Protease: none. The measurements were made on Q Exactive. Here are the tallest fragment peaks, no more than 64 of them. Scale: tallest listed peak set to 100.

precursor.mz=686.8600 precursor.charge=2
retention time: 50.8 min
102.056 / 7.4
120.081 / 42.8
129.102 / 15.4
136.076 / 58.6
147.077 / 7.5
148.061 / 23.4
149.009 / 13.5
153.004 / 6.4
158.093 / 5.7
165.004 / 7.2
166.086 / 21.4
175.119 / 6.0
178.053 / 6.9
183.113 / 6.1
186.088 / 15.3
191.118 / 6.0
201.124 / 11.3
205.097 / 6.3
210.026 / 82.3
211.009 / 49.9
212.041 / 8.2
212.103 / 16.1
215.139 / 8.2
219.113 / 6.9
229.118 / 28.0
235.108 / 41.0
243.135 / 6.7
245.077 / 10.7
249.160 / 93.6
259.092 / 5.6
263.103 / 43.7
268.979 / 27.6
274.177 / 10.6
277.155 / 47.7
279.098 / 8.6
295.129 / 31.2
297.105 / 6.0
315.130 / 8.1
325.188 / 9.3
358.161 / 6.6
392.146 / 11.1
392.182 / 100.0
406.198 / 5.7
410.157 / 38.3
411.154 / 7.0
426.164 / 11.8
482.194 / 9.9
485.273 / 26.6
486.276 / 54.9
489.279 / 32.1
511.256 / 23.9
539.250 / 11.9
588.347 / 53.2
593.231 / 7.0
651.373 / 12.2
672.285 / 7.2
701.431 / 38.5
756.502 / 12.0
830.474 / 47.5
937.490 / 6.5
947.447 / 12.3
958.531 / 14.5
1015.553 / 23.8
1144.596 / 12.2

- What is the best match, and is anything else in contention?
  LDEGQEIVSNLR (high, 99%)

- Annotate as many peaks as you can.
  175.119,y_1
489.279,y_4
588.347,y_5
701.431,y_6
830.474,y_7
958.531,y_8
1015.553,y_9
1144.596,y_10
229.118,b_2
358.161,b_3
672.285,b_6
158.093,y_1-NH3
201.124,a_2
315.130,internal EGQ
102.056,immonium E

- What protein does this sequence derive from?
  Microtubule-associated protein futsch (GEV33_011577, A0A8J6HBG8), residues 713 to 724.

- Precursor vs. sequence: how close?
  +4.4 ppm, based on a calculated m/z of 686.8570.